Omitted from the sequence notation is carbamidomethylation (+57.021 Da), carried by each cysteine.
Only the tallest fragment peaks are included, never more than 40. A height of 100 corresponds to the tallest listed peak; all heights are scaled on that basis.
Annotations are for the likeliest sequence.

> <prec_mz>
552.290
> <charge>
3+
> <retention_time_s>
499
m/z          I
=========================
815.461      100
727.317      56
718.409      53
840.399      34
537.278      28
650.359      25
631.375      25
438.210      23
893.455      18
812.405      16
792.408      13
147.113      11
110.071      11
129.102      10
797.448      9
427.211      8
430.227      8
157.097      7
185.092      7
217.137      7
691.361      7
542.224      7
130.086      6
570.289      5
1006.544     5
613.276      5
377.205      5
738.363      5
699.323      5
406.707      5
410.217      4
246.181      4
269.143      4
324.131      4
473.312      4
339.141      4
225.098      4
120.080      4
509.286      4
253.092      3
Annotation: 147.113 -> y1; 246.181 -> y2; 473.312 -> y5; 631.375 -> y7; 718.409 -> y8; 815.461 -> y9; 792.408 -> y17²⁺; 427.211 -> b4; 613.276 -> b6; 727.317 -> b8; 840.399 -> b9; 129.102 -> y1-H2O; 130.086 -> y1-NH3; 797.448 -> y9-H2O; 699.323 -> a8; 812.405 -> a9; 157.097 -> internal-PS-CO; 185.092 -> internal-PS; 225.098 -> internal-HD-CO; 253.092 -> internal-HD; 324.131 -> internal-AHD; 110.071 -> immonium H; 120.080 -> immonium F
Suggested sequence: AFAHDAGGLPSGTGGLVK
P(correct): 0.99
Also possible: none close
Calculated monoisotopic mass: 1653.8475 Da | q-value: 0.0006 | Measured neutral mass: 1653.848 Da

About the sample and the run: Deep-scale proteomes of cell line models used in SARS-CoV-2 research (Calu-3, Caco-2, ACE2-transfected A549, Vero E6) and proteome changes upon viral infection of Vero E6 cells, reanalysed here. The proteins had been digested by trypsin. Data were collected on Orbitrap Fusion Lumos.